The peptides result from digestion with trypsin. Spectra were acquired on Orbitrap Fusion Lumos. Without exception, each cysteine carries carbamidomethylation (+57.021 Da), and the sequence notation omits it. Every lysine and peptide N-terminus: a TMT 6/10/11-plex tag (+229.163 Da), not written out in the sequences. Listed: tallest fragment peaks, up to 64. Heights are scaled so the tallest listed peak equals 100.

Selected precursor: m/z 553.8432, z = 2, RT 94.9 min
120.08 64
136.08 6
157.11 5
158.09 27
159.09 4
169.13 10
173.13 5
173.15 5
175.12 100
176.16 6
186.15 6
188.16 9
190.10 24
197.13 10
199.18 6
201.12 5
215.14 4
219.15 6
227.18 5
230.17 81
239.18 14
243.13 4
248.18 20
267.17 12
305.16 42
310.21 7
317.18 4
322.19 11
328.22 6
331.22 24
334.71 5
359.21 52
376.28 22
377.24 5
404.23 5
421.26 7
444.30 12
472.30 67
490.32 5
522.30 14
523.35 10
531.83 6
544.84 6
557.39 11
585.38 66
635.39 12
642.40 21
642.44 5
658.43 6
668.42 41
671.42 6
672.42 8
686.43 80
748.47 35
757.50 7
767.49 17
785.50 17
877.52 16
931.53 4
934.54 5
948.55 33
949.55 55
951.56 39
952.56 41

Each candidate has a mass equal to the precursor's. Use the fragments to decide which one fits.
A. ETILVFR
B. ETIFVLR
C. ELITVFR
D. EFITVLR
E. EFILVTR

C

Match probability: 99%
Peak identities:
175.12  y1
322.19  y2
421.26  y3
522.30  y4
635.39  y5
748.47  y6
359.21  b1
472.30  b2
585.38  b3
686.43  b4
785.50  b5
157.11  y1-H2O
158.09  y1-NH3
305.16  y2-NH3
404.23  y3-NH3
668.42  b4-H2O
767.49  b5-H2O
331.22  a1
444.30  a2
557.39  a3
658.43  a4
757.50  a5
544.84  parent-H2O++
173.13  internal TV-CO
197.13  internal IT-H2O
199.18  internal LI-CO
201.12  internal TV
215.14  internal IT
227.18  internal LI
310.21  internal LIT-H2O
328.22  internal LIT
120.08  imm(F)
230.17  tag ion